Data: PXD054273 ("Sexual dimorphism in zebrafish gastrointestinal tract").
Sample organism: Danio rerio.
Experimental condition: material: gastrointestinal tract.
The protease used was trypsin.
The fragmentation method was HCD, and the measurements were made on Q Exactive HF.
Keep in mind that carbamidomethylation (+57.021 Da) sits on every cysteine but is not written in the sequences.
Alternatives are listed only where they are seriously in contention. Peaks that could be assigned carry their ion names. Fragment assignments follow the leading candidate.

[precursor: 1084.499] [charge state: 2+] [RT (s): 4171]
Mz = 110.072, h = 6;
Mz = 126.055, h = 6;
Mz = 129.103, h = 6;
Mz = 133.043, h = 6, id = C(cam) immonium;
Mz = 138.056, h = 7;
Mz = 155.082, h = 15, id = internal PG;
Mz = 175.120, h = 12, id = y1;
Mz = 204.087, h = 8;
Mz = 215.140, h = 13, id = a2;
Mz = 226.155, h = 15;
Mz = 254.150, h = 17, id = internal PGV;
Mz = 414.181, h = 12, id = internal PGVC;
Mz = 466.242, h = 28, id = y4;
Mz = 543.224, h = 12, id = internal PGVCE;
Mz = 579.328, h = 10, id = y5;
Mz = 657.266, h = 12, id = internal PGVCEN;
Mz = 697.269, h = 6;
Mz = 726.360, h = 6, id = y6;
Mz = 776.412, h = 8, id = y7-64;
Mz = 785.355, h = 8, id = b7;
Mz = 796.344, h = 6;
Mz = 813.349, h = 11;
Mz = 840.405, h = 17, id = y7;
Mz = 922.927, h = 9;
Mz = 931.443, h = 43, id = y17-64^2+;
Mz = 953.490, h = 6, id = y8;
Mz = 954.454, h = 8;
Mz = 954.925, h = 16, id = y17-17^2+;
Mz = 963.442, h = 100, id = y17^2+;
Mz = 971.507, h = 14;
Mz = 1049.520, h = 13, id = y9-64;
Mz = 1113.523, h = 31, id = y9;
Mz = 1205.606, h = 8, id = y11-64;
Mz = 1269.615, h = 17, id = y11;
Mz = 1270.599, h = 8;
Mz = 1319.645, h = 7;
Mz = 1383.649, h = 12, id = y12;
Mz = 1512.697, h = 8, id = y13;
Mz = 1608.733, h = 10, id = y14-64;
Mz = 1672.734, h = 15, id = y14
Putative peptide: EIPGVCENGVCINM[Oxidation]IGSFR
Reliability: high, 99%
PTMs: oxidation on M14 | Elemental formula: C90H146N26O30S3 | Calculated mass: 2166.9860 Da | Organism: Danio rerio | Neutral mass: 2166.983 Da